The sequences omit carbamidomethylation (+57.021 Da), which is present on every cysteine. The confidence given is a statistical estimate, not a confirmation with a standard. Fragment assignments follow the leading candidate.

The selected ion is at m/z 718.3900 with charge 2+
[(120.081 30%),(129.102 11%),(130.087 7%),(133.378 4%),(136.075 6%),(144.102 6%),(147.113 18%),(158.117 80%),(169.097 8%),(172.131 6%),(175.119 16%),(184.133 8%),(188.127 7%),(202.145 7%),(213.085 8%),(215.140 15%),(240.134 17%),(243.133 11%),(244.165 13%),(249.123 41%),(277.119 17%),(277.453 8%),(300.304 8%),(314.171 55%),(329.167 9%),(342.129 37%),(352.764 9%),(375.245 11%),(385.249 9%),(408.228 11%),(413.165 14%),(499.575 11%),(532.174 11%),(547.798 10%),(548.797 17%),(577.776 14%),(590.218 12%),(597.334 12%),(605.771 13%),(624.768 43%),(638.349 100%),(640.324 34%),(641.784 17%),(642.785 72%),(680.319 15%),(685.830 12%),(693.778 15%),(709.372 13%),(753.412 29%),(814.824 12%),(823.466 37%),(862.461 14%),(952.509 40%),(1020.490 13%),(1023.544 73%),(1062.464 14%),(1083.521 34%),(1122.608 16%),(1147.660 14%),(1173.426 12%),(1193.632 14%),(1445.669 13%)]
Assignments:
* 129.102 = y1-H2O
* 130.087 = y1-NH3
* 147.113 = y1
* 215.140 = a2
* 243.133 = b2
* 244.165 = y2
* 314.171 = b3
* 597.334 = y12 2+
* 638.349 = y6
* 823.466 = y8
* 952.509 = y9
* 1023.544 = y10
* 1122.608 = y11
Proposed peptides:
* Q[Deamidated]LAVAEGKPPEAPK - 0.99
Formula: C64H106N16O21; Error: -4.5 ppm; Share of listed intensity explained: 32%; Cleavages seen: 8 of 13; Taxon: Homo sapiens; Residues whose order the peaks leave open: Q1-L2, G7-K8, P9-A12

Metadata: The sample comes from Homo sapiens. Conditions of this sample: run type: fraction series; strain: HEK293; material: cells; fraction: 08. Enzyme used for proteolysis: trypsin. Peptides were fragmented with HCD.